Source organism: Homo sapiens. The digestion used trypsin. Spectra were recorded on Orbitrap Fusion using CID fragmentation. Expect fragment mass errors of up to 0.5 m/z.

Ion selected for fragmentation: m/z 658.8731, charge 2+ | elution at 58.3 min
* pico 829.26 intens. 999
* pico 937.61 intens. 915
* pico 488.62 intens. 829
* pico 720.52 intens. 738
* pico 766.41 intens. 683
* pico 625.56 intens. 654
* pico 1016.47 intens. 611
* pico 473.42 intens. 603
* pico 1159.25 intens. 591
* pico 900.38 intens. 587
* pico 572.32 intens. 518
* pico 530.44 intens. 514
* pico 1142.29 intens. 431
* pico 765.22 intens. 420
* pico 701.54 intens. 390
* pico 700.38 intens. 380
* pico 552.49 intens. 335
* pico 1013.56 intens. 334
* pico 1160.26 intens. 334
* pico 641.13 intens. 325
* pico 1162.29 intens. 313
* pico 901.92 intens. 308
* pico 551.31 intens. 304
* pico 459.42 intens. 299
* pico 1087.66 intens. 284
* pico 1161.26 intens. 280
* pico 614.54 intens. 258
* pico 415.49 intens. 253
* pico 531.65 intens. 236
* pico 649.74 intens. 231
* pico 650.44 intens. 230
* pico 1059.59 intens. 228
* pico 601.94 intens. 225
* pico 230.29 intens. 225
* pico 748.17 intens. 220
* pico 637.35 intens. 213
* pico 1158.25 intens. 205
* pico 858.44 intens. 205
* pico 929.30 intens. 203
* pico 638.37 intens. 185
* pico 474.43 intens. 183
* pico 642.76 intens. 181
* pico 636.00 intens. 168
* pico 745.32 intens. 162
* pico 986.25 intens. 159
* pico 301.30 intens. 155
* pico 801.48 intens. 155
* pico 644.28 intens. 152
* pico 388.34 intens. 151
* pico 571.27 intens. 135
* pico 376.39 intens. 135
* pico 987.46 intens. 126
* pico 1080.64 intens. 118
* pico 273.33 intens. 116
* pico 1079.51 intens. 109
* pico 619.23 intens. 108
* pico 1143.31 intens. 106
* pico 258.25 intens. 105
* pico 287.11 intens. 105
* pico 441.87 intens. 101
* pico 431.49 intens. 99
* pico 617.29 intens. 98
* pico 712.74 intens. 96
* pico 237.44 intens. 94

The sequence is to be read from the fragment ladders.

Neutral precursor mass: 1315.732 Da, from m/z 658.8731 at charge 2+.

y ladder as read from the C-terminus, with water plus a proton (19.018) as the base:
y(n) 617.29: +598.27 = an unassigned stretch
y(n) 745.32: +128.03 = Q
y(n) 858.44: +113.12 = L/I
y(n) 929.30: +70.86 = A
y(n) 1016.47: +87.17 = S
Between the last y ion and the whole peptide (MH+): 300.27 = A with the terminal +229.16

b ions read from the N-terminal end; the starting point is a proton (1.007):
b1 301.30: +300.29 = A with the terminal +229.16
b2 388.34: +87.04 = S
b3 459.42: +71.08 = A
b4 572.32: +112.90 = L/I
b5 700.38: +128.06 = Q
b6 829.26: +128.88 = E
b7 900.38: +71.12 = A
b8 1013.56: +113.18 = L/I
Delta mass, final b ion to full peptide (MH+ minus water): 285.17 = a gap that fits E + R, or V + W (order open)

Partial sequence: [TMT6plex]-ASALQEAL<285.17>. Leu and Ile weigh the same, so both are written L.

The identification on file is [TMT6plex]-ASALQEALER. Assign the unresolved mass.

- ER: calculated 285.144, observed 285.17
Calculated mass 1315.730 Da; observed 1315.732 Da.

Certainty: 99%
Fragment ions:
273.33	a1
287.11	y2-17
301.30	b1
388.34	b2
459.42	b3
572.32	b4
617.29	y5
649.74	prec-18(2+)
700.38	b5
745.32	y6
829.26	b6
858.44	y7
900.38	b7
929.30	y8
1013.56	b8
1016.47	y9